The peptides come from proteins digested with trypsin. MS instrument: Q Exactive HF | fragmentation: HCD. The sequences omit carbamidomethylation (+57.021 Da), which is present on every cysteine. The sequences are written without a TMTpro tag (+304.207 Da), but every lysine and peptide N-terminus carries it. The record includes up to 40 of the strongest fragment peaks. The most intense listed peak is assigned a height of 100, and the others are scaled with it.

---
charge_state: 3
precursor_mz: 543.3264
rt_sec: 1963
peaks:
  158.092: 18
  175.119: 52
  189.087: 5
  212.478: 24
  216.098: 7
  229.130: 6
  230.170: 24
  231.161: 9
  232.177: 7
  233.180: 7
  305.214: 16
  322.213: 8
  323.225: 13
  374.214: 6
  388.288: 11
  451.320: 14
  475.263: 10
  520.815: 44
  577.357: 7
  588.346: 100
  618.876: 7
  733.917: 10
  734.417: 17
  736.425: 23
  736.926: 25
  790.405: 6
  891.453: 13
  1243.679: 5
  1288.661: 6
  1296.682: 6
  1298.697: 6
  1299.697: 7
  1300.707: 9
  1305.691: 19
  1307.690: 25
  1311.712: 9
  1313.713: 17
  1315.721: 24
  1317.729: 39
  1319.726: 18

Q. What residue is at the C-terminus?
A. Arginine (R).

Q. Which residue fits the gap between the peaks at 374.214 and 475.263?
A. The separation is 101.049, consistent with threonine (T) at residue mass 101.048.

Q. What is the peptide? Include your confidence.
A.
#1 KTSDITQAR (confidence 0.99)

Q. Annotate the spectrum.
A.
ion	m/z
y1-NH3	158.092
y1	175.119
y2-NH3	229.130
tag ion	305.214
y3	374.214
y4	475.263
b4++	520.815
b5++	577.357
y5	588.346
b6-H2O++	618.876
y7	790.405
y8	891.453